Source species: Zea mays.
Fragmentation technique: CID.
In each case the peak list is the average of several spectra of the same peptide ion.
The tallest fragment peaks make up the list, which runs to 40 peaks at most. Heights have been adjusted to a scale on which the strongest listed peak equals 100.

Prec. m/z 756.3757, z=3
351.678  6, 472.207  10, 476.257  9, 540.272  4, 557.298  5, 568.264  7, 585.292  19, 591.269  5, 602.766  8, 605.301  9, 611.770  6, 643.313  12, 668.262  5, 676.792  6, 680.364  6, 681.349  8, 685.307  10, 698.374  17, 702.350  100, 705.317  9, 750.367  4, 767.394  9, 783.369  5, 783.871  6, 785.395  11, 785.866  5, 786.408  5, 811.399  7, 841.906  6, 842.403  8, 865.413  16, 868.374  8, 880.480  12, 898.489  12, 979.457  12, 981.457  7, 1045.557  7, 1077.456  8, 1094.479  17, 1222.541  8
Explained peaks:
476.26	y4
605.30	y5 +E
702.35	y6 +P
351.68	y6^2+
865.41	y7 +Y
979.46	y8 +N
1094.48	y9 +D
1222.54	y10 +Q
611.77	y10^2+
685.31	y11^2+ +F
841.91	y14^2+ +LSL
472.21	b5
585.29	b6 +I
698.37	b7 +L
785.40	b8 +S
898.49	b9 +L
1045.56	b10 +F
1077.46	y9-NH3
602.77	y10-H2O^2+
676.79	y11-NH3^2+
568.26	b6-NH3
680.36	b7-H2O
681.35	b7-NH3
767.39	b8-H2O
880.48	b9-H2O
557.30	a6
750.37	parent-H2O^3+
786.41	b8 M+1
842.40	y14^2+ M+1
Proposed peptide: AASNQILSLFQDNYPEMVAR
How sure: high, 99%
Formula: C99H155N27O32S
Calculated monoisotopic mass: 2266.1052 Da
Intensity explained: 83%
Bond coverage: 12 of 19